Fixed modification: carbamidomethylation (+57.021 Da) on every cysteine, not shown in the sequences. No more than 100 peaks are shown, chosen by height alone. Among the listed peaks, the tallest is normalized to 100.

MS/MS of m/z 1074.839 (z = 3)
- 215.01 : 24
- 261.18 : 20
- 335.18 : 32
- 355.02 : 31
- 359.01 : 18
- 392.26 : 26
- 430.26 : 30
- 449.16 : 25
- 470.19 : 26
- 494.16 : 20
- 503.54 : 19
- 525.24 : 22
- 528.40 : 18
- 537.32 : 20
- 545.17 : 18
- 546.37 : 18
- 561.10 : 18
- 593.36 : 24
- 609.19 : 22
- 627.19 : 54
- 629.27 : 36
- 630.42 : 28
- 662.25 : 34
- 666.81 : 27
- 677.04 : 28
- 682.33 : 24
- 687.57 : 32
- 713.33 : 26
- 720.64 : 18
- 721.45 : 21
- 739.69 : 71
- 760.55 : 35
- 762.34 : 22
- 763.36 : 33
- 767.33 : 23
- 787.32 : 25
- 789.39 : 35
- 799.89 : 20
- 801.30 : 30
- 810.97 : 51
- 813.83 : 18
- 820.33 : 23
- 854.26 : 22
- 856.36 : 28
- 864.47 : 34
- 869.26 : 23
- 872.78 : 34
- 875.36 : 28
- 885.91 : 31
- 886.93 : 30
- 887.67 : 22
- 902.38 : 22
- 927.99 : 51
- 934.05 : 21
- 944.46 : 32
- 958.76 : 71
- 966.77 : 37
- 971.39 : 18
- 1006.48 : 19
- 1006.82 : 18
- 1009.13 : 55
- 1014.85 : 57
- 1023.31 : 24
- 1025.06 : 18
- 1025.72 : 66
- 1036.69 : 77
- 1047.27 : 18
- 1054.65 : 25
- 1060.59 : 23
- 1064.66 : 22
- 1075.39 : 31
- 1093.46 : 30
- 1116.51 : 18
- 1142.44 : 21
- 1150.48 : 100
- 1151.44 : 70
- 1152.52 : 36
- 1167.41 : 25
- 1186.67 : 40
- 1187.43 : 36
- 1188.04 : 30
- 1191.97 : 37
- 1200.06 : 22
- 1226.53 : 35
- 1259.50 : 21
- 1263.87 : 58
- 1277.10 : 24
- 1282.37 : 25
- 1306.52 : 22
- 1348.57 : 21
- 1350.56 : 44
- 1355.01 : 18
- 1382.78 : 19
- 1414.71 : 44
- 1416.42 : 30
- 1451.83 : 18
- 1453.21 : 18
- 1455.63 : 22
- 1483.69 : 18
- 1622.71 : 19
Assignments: 1150.48 = y_11, 1151.44 = y_11 M+1, 1350.56 = y_13, 1414.71 = b_14, 662.25 = y_6, 763.36 = y_7, 1093.46 = y_10, 856.36 = y_16++, 1054.65 = b_11, 261.18 = a_3, 799.89 = y_15++, 1006.48 = y_9, 561.10 = y_5, 1451.83 = y_14
Proposed peptide: ACGLAGIRPGTACEPLM(+15.99)TTVGSQDTTGPMTR 90%
Formula: C130H220N40O47S4; Monoisotopic mass: 3221.4937 Da; Source protein: Aconitate hydratase B (Tery_0664, Q118H1); Taxon: Trichodesmium erythraeum; Neutral mass: 3221.495 Da; Residues whose order the peaks leave open: A1-T11, A12-E14, T19-V20, Q23-D24, G27-R31

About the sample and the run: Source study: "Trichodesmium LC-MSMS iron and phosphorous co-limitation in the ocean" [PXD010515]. The sample was taken from Trichodesmium erythraeum IMS101. Conditions of this sample: strain: IMS101. Digest: trypsin. Instrument of acquisition: Orbitrap Fusion. Fragment tolerance: 0.5 m/z.